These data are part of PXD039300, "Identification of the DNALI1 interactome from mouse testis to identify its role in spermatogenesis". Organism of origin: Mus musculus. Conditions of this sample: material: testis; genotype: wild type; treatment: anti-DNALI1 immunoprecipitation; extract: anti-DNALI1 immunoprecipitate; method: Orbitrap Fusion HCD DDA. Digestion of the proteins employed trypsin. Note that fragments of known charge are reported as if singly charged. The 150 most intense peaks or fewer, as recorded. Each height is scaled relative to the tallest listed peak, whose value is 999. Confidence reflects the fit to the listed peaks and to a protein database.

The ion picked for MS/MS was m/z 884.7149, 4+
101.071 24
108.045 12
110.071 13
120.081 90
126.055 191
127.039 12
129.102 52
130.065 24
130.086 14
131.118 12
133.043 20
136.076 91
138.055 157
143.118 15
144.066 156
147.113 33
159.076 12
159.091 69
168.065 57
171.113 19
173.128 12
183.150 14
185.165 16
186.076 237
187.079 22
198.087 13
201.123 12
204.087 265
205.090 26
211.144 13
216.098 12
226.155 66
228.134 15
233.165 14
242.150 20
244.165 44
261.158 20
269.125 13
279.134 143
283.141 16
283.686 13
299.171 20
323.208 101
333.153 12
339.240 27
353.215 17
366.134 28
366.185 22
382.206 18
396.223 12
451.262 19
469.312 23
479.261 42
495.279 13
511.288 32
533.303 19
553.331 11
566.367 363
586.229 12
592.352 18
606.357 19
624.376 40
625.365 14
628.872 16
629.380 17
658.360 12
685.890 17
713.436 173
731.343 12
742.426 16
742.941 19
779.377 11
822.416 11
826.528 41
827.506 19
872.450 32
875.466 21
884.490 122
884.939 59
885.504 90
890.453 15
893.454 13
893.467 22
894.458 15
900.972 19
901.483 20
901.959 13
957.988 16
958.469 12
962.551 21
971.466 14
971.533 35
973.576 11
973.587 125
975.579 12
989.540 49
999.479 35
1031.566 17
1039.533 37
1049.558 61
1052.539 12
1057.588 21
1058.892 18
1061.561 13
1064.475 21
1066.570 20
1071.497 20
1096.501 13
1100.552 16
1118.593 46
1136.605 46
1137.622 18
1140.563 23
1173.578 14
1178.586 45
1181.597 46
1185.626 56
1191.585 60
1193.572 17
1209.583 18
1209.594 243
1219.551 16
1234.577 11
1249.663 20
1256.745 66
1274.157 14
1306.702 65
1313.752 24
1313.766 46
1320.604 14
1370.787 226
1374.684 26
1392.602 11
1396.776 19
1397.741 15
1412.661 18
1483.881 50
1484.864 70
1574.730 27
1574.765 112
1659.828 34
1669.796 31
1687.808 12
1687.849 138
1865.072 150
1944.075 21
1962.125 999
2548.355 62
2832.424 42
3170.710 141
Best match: IPKPSTPPGSSC(+57.02)PPGNILGGPSVFIFPPKPK, carrying O-linked sugar of composition HexNAc1Hex1 (+365.132 Da) at an undetermined site
Confidence: fairly confident
Next best: none
Fragment matches:
* 120.081 = imm(F)
* 129.102 = y1-H2O
* 133.043 = imm(C(cam))
* 138.055 = HexNAc fragment oxonium
* 143.118 = internal-LG-CO
* 144.066 = HexNAc fragment oxonium
* 147.113 = y1
* 168.065 = HexNAc-2H2O oxonium
* 171.113 = internal-LG
* 186.076 = HexNAc-H2O oxonium
* 187.079 = HexNAc-H2O oxonium isotope
* 204.087 = HexNAc oxonium
* 205.090 = HexNAc oxonium isotope
* 226.155 = y2-H2O
* 228.134 = internal-NI
* 233.165 = internal-FI-CO
* 244.165 = y2
* 261.158 = internal-FI
* 269.125 = internal-PGN
* 323.208 = internal-PKP
* 339.240 = b3
* 366.134 = HexHexNAc oxonium
* 382.206 = internal-PGNI
* 469.312 = y4
* 479.261 = internal-PPGNI
* 511.288 = internal-PKPST
* 566.367 = y5
* 586.229 = internal-PPGSSC(+57.02)
* 606.357 = b6-H2O
* 624.376 = b6
* 628.872 = y11²⁺
* 685.890 = y13²⁺
* 713.436 = y6
* 826.528 = y7
* 900.972 = b18²⁺
* 957.988 = b20²⁺
* 973.587 = y8
* 1031.566 = b11-H2O
* 1049.558 = b11
* 1057.588 = Y0³⁺
* 1181.597 = a12
* 1191.585 = b12-H2O
* 1209.594 = b12
* 1256.745 = y11
* 1313.766 = y12
* 1370.787 = y13
* 1483.881 = y14
* 1574.765 = b16
* 1687.849 = b17
* 1865.072 = y18
* 1962.125 = y19
* 3170.710 = Y0